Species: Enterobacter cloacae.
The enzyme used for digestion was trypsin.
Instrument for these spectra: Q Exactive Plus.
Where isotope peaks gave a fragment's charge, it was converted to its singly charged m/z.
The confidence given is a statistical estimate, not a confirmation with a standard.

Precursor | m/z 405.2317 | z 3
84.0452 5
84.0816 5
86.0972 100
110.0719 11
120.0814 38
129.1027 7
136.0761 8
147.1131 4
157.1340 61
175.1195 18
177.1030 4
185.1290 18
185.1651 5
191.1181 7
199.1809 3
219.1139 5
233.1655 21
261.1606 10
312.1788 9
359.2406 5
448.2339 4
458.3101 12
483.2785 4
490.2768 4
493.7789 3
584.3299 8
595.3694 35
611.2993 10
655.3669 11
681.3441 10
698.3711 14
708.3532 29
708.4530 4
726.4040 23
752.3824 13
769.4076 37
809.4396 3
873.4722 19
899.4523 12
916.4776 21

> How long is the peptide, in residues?
10 residues.

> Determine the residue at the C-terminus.
Arginine (R)

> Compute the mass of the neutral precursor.
Neutral mass: 1212.673 Da; formula: (m/z − 1.00728) × 3.

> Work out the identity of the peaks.
175.1195  y1
312.1788  y2
483.2785  y3
584.3299  y4
698.3711  y5
769.4076  y6
916.4776  y7
185.1290  b2
681.3441  y5-NH3
752.3824  y6-NH3
899.4523  y7-NH3
157.1340  a2
191.1181  internal FA-CO
219.1139  internal FA
233.1655  internal IF-CO
261.1606  internal IF
86.0972  imm(L/I)
110.0719  imm(H)
120.0814  imm(F)

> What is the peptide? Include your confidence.
AIIFANTK[Carbamyl]HR - probable, 90%

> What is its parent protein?
ATP-dependent RNA helicase RhlB (rhlB, A0AB37VP67), residues 259 to 268.

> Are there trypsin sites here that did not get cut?
None.